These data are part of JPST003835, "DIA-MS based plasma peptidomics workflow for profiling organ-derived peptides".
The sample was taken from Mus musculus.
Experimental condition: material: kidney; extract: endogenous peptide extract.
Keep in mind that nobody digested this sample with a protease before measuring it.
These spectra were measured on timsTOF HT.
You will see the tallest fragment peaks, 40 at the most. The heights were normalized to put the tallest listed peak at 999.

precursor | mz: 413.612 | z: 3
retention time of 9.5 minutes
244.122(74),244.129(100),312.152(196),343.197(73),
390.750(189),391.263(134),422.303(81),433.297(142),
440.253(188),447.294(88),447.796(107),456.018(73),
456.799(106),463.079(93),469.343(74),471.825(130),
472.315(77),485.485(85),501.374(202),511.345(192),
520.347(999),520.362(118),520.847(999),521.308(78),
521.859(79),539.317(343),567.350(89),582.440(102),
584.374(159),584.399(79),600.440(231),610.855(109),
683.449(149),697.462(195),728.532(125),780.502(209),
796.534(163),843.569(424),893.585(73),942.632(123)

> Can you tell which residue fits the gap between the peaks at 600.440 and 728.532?
For a gap of 128.092, the match is lysine (K), with residue mass 128.095.

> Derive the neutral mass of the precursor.
The calculation (m/z − 1.00728) × 3 returns 1237.814 Da.

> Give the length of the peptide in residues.
It has 11 residues.

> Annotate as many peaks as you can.
y4 at 501.374, y5 +V at 600.440, y6 +K at 728.532, y7 +D at 843.569, y8 +V at 942.632, y8^2 at 471.825, y9^2 +P at 520.347, y10^2 +K at 584.399, y9-H2O^2 at 511.345, int PVD at 312.152, int VDK at 343.197, int PVDKV at 539.317, y9^2 M+1 at 520.847

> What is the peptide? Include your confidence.
- AKPVDKVKLIK - 0.99

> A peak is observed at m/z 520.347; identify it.
The peak at m/z 520.347 belongs to y9^2, i.e. the last 9 residues (PVDKVKLIK), charge 2+.